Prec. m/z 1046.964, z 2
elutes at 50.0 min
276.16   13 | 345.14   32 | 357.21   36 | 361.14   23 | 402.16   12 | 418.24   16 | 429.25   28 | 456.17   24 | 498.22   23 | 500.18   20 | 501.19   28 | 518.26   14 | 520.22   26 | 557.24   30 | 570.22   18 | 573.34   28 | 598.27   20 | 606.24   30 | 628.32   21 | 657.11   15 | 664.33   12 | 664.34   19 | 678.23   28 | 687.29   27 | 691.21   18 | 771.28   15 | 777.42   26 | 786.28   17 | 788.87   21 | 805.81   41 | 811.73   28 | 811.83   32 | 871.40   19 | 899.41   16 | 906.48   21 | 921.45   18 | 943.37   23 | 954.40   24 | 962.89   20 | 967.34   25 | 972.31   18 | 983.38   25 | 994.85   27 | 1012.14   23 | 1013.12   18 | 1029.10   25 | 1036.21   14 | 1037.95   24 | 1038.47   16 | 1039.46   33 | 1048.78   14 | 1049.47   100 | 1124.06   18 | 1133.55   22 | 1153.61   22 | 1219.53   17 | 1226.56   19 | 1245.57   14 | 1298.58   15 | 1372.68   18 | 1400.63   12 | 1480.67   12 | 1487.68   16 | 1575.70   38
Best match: GESSASSPEEPEEITC[Propionamide]LEK (0.90)
Modified residues: propionamide on C16
Elemental formula: C85H137N21O38S
Calculated monoisotopic mass: 2091.9154 Da
Backbone bonds with an ion: 6 of 18
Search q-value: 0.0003
Taxon: Homo sapiens
Observed mass: 2091.913 Da
Fragment assignments: y2 (276.16); y5 (664.33); y6 (777.42); y7 (906.48); y12 (1487.68); b4 (361.14); b7 (606.24); b6-H2O (501.19); b10-H2O (943.37); precursor-H2O²⁺ (1037.95); precursor-NH3²⁺ (1038.47)

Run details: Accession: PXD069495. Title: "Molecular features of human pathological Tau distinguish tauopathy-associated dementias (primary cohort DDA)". The sample was prepared from Homo sapiens. Proteins were cut into peptides with trypsin. Instrument = timsTOF Pro.